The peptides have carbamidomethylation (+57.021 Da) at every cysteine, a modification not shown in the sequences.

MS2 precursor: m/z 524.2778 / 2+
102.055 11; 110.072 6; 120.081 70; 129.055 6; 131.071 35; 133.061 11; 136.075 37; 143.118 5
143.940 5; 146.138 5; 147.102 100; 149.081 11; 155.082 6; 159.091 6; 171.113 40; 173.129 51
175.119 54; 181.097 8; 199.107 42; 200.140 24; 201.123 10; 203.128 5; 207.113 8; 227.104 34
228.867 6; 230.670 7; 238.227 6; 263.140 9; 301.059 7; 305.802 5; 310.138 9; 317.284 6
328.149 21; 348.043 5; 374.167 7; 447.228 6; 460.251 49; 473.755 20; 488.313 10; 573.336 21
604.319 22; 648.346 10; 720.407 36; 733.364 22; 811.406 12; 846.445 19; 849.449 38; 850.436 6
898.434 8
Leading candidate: TPEFLGLDR (0.99)
Modified residues: none
Elemental formula: C47H74N12O15
Calculated mass: 1046.5397 Da
Matched intensity: 47%
Cleavages seen: 6 of 8
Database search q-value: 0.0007
Residues whose order the peaks leave open: G6-D8
Fragment matches:
ion	m/z
immonium E	102.055
immonium F	120.081
a2+	171.113
y1+	175.119
b2-H2O+	181.097
b2+	199.107
PE internal	227.104
b3-H2O+	310.138
b3+	328.149
y4+	460.251
y8++	473.755
y5+	573.336
y6+	720.407
y7+	849.449

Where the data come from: Sample source (organism): Oryza sativa. Peptides were produced with trypsin as the protease. Instrument of acquisition: Q Exactive.